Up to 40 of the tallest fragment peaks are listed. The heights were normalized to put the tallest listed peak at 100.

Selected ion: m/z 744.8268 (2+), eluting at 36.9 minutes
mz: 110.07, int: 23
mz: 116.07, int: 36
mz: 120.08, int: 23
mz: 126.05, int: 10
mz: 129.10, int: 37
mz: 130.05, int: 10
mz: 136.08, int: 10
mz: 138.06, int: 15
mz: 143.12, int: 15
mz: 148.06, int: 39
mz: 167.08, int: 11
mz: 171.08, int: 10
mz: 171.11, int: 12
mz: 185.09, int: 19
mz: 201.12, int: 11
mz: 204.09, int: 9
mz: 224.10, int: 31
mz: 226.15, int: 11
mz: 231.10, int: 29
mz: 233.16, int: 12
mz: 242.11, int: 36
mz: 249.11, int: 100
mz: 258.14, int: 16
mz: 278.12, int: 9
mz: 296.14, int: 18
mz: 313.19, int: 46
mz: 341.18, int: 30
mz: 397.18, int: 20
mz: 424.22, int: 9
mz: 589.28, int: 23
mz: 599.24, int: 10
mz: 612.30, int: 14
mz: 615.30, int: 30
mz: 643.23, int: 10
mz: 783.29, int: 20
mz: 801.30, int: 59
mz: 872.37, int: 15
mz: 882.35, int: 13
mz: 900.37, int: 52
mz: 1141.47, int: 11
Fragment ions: {"y2": 249.11, "b8": 801.30, "b9": 900.37, "y1": 148.06, "int. PSG": 242.11, "int. PSG-H2O": 224.10, "int. VPSG": 341.18, "y2-H2O": 231.10, "y6": 589.28, "imm(H)": 110.07, "b8-H2O": 783.29, "b4": 397.18, "int. PS": 185.09, "b3": 296.14, "int. GVT": 258.14, "a9": 872.37, "b9-H2O": 882.35, "int. VT": 201.12, "b12": 1141.47, "int. PS-H2O": 167.08, "y1-H2O": 130.05, "b6": 599.24, "b3-H2O": 278.12}
Sequence: ASHTSDSDVPSGVTE [secure, 99%]
PTMs: none
Chemical formula: C59H93N17O28
Calculated monoisotopic mass: 1487.6376 Da
Matched intensity: 66%
Bond coverage: 8 of 14
Taxon: Homo sapiens

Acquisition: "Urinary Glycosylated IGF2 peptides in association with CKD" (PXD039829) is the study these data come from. The specimen is from Homo sapiens. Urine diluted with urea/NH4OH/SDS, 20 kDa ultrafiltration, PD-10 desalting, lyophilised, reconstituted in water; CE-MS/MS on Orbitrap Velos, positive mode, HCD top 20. Conditions of this sample: material: urine; method: CE-MS/MS, Orbitrap Velos, positive mode, HCD. Measurement was carried out with no protease digestion.